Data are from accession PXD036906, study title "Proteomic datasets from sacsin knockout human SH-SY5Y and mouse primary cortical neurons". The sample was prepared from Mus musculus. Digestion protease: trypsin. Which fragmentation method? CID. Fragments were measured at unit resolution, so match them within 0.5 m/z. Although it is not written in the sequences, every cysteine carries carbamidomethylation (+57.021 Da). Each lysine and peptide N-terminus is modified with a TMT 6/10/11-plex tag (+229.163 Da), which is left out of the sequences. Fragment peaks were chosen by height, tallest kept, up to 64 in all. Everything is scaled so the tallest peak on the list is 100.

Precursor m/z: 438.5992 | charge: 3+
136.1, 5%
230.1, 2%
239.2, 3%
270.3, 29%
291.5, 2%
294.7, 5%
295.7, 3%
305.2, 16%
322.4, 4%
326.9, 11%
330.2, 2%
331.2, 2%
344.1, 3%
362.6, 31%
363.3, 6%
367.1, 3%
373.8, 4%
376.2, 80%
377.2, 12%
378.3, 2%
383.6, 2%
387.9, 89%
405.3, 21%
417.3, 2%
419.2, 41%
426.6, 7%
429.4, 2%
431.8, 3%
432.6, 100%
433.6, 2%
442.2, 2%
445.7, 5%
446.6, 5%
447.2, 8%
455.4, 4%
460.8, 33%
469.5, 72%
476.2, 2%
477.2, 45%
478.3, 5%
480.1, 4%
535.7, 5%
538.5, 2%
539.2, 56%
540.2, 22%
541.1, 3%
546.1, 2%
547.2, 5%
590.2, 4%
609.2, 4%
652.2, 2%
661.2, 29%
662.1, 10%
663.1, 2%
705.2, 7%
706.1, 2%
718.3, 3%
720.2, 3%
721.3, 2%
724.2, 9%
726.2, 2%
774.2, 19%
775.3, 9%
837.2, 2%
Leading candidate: HIEDLTK - 99%
Chemical formula: C53[13C]8H102N12[15N]2O17 | Mass error: +0.1 ppm | Share of listed intensity explained: 53% | Bond coverage: 6 of 6 | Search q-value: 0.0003 | Measured neutral mass: 1312.776 Da | Order taken from the database: none
Peak annotations:
136.1, 5% (?)
230.1, 2% (?)
239.2, 3% (?)
270.3, 29% (?)
291.5, 2% (?)
294.7, 5% (?)
295.7, 3% (?)
305.2, 16% (b3++)
322.4, 4% (?)
326.9, 11% (?)
330.2, 2% (?)
331.2, 2% (?)
344.1, 3% (?)
362.6, 31% (b4++)
363.3, 6% (?)
367.1, 3% (b1)
373.8, 4% (?)
376.2, 80% (y1)
377.2, 12% (y1 iso1)
378.3, 2% (?)
383.6, 2% (?)
387.9, 89% (?)
405.3, 21% (?)
417.3, 2% (?)
419.2, 41% (b5++)
426.6, 7% (?)
429.4, 2% (?)
431.8, 3% (?)
432.6, 100% (p-H2O+++)
433.6, 2% (?)
442.2, 2% (?)
445.7, 5% (?)
446.6, 5% (?)
447.2, 8% (?)
455.4, 4% (?)
460.8, 33% (b6-H2O++)
469.5, 72% (b6++)
476.2, 2% (?)
477.2, 45% (y2)
478.3, 5% (y2 iso1)
480.1, 4% (b2)
535.7, 5% (?)
538.5, 2% (?)
539.2, 56% (?)
540.2, 22% (?)
541.1, 3% (?)
546.1, 2% (?)
547.2, 5% (?)
590.2, 4% (y3)
609.2, 4% (b3)
652.2, 2% (?)
661.2, 29% (?)
662.1, 10% (?)
663.1, 2% (?)
705.2, 7% (y4)
706.1, 2% (y4 iso1)
718.3, 3% (?)
720.2, 3% (?)
721.3, 2% (?)
724.2, 9% (b4)
726.2, 2% (?)
774.2, 19% (?)
775.3, 9% (?)
837.2, 2% (?)